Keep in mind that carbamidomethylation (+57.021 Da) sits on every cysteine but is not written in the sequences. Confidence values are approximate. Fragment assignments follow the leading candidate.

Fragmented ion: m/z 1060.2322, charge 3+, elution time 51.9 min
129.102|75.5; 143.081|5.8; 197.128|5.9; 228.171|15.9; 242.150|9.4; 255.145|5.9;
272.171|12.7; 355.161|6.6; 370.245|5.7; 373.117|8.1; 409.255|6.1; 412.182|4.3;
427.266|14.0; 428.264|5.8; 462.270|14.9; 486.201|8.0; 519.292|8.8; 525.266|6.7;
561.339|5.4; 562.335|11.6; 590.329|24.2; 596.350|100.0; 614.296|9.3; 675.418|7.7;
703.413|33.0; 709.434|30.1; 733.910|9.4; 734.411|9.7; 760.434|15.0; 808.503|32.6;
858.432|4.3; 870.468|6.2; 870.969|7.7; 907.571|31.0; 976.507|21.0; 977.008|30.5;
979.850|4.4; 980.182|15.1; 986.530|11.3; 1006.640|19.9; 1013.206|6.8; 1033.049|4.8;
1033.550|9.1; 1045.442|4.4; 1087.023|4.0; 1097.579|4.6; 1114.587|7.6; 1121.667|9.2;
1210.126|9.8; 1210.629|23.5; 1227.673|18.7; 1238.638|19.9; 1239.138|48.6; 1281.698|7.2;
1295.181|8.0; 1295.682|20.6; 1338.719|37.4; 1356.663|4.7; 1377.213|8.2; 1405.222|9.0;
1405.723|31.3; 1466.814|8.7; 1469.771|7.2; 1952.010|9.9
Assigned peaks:
272.171  y2 +PR
428.264  y4 +GV
596.350  y6 +PA
709.434  y7 +I
808.503  y8 +V
907.571  y9 +V
1006.640  y10 +V
1121.667  y11 +D
561.339  y11^2+
1281.698  y12 +C
1338.719  y13 +G
1466.814  y14 +K
733.910  y14^2+
870.468  y16^2+ +CL
1952.010  y18 +PD
976.507  y18^2+
1033.049  y19^2+ +L
1210.126  y22^2+ +PEQ
1238.638  y23^2+ +G
1295.181  y24^2+ +L
1405.222  y26^2+ +GY
979.850  y27^3+ +K
143.081  b2 +AA
242.150  b3 +V
370.245  b4 +K
427.266  b5 +G
590.329  b6 +Y
703.413  b7 +L
760.434  b8 +G
986.530  b10 +PE
1114.587  b11 +Q
1227.673  b12 +L
1087.023  b20^2+
255.145  y2-17
409.255  b5-18
562.335  a6
675.418  a7
197.128  int(VP)
228.171  int(VK)
355.161  int(PEQ)
373.117  int(PDC)
412.182  int(GPEQ)
462.270  int(KGYL)
486.201  int(LPDC)
614.296  int(PDCLK)
734.411  y14^2+ isotope
870.969  y16^2+ isotope
977.008  y18^2+ isotope
980.182  y27^3+ isotope
1033.550  y19^2+ isotope
1210.629  y22^2+ isotope
1239.138  y23^2+ isotope
1295.682  y24^2+ isotope
Match: AAVKGYLGPEQLPDCLKGCDVVVIPAGVPR [0.99]
PTMs: only the fixed ones
Theoretical neutral mass: 3177.6679 Da
Share of listed intensity explained: 83%
Bonds covered: 22 of 29
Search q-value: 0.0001
Protein: Malate dehydrogenase, mitochondrial (MDH2, P40926)
Location: 75-104
Protein's organism: Homo sapiens
Neutral mass: 3177.675 Da
Order taken from the database: P9-E10, P13-D14, C15-L16, P25-A26, G27-V28, P29-R30

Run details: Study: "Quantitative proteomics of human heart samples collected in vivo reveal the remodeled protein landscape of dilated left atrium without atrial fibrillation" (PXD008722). The origin of the sample is Homo sapiens. Sample conditions: material: right atrium biopsy; clinical group: mitral valve regurgitation; fraction: 5. The peptides result from digestion with trypsin. The peptide ions were fragmented by HCD; the mass spectrometer was Q Exactive.